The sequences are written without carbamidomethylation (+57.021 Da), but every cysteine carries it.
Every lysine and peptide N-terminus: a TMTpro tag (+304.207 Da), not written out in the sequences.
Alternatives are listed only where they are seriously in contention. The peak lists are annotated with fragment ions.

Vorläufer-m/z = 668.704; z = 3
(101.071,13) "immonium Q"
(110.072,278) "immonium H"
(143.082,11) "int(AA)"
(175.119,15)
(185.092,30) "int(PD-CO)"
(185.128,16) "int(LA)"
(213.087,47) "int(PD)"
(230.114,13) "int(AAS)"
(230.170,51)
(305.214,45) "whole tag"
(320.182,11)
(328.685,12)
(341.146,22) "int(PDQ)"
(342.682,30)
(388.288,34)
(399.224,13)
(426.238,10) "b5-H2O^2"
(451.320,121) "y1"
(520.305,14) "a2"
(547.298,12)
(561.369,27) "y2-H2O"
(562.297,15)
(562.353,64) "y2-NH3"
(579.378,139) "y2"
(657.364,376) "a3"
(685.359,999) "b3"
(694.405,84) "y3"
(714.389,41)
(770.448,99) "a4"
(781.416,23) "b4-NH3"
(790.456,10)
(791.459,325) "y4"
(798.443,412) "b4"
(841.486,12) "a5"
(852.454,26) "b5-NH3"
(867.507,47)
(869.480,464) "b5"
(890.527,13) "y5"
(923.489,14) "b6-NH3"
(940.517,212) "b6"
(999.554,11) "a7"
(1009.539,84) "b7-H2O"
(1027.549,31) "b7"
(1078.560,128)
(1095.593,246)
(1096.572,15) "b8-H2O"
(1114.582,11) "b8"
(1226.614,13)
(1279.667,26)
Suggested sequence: ENHLAASSVPDQK
ID confidence: very high
Mods: only the fixed ones
Molecular formula: C74[13C]14H144N20[15N]4O28
Explained intensity: 85%
Bond coverage: 10 of 12
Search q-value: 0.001
Species: Homo sapiens

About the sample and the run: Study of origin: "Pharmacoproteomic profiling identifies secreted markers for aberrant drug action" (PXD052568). Species sampled: Homo sapiens. Secretome or cell samples prepared by SP3 with trypsin/LysC digestion, TMT or TMTpro labelling, and high-pH reversed-phase fractionation. Nano-LC C18 (50 cm) separation, data-dependent HCD on Q Exactive or Orbitrap Fusion Lumos. The sample: strain: HepaRG. Proteins were subjected to digestion with trypsin.